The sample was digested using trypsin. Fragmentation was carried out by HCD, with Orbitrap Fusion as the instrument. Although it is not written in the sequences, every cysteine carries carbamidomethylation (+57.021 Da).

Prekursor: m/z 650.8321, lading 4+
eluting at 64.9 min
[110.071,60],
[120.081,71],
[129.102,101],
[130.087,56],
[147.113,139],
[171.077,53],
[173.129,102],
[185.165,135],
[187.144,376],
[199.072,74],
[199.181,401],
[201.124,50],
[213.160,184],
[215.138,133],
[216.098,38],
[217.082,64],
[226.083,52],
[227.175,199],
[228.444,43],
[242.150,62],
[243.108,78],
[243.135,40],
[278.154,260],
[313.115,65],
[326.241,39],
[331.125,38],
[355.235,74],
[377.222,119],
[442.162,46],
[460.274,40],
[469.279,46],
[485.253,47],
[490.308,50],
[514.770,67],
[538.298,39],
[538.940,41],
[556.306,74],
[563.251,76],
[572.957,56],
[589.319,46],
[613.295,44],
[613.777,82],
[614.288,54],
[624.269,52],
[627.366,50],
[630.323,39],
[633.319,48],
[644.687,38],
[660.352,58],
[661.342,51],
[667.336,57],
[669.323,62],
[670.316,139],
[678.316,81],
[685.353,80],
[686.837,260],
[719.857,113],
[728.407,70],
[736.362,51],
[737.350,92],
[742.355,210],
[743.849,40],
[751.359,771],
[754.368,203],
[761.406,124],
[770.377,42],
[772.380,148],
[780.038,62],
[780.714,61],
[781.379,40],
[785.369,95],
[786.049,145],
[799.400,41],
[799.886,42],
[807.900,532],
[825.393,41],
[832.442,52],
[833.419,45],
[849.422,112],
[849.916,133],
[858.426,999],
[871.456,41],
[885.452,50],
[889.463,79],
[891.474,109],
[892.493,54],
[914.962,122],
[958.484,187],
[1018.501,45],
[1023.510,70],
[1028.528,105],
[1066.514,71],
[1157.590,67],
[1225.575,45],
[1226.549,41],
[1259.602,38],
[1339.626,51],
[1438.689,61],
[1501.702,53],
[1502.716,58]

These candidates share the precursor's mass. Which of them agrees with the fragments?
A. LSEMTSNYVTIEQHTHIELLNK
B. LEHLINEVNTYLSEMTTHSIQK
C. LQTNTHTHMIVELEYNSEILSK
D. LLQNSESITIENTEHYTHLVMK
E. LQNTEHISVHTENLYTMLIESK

Answer: D

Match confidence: high, 99%
Peak labels:
858.426 y14 2+
751.359 y12 2+
807.900 y13 2+
199.181 a2
187.144 int IT-CO
686.837 y11 2+
278.154 y2
742.355 y12-H2O 2+
754.368 b7-H2O
227.175 b2
958.484 y16 2+
213.160 int LV
772.380 b7
147.113 y1
185.165 int LV-CO
849.916 y14-NH3 2+
215.138 int IT
914.962 y15 2+
377.222 y3
849.422 y14-H2O 2+
891.474 y7
1028.528 y8
173.129 int SI-CO
129.102 y1-H2O
678.316 y11-NH3 2+
685.353 b6
243.108 int QN
556.306 b5
355.235 b3
199.072 int SE-H2O
1066.514 y18 2+
728.407 y6
514.770 y8 2+
1157.590 y9
313.115 int NSE-H2O
217.082 int SE
242.150 int LQ
110.071 imm(H)
1502.716 y12 iso1
667.336 b6-H2O
130.087 y1-NH3
1501.702 y12
201.124 int SI
490.308 y4
885.452 b8
627.366 y5
469.279 b4
538.940 y13 3+
799.400 y13-NH3 2+
243.135 int IE
538.298 b5-H2O
216.098 int NT
331.125 int NSE